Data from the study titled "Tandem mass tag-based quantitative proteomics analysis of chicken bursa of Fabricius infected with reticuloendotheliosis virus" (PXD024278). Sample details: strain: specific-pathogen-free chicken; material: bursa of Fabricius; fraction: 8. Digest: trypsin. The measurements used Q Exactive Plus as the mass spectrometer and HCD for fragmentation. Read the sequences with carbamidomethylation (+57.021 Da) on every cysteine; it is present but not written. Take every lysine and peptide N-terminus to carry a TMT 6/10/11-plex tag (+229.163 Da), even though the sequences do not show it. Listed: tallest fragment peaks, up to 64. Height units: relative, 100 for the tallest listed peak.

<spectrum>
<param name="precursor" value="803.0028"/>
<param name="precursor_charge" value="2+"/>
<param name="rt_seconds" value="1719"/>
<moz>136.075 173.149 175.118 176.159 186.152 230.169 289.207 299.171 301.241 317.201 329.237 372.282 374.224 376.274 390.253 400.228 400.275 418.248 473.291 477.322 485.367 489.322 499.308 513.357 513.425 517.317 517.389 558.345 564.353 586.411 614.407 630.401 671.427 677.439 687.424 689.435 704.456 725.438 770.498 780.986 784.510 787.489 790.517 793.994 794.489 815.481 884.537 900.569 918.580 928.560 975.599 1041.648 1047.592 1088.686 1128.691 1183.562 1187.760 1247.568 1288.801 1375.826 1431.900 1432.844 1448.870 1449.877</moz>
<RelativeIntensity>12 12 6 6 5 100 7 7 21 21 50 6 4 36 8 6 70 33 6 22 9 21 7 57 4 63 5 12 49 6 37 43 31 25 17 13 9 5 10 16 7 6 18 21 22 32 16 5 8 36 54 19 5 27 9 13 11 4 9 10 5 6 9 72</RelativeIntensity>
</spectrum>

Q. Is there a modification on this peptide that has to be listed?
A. Nope.

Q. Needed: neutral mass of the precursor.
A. From (m/z − 1.00728) × 2 we get 1603.991 Da.

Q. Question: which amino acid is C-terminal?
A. Residue: lysine (K).

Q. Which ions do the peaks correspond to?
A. 376.274 [y1 +K] | 477.322 [y2 +T] | 564.353 [y3 +S] | 677.439 [y4 +I] | 790.517 [y5 +L] | 918.580 [y6 +Q] | 975.599 [y7 +G] | 1088.686 [y8 +I] | 1187.760 [y9 +V] | 1288.801 [y10 +T] | 317.201 [b1 +S] | 418.248 [b2 +T] | 517.317 [b3 +V] | 630.401 [b4 +I] | 687.424 [b5 +G] | 815.481 [b6 +Q] | 928.560 [b7 +L] | 1041.648 [b8 +I] | 1128.691 [b9 +S] | 900.569 [y6-18] | 499.308 [b3-18] | 289.207 [a1] | 390.253 [a2] | 489.322 [a3] | 787.489 [a6] | 793.994 [prec-18^2] | 794.489 [prec-17^2] | 299.171 [int(IGQ)] | 230.169 [whole tag]

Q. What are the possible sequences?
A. STVIGQLISTK, near certain, 99%
Further peaks fit a co-eluting peptide: TNLIVNYLPQNM[+15.9949]TQDELR (3+), giving 175.118 [y1] | 558.345 [b3] | 671.427 [b4] | 770.498 [b5] | 884.537 [b6] | 1247.568 [y10]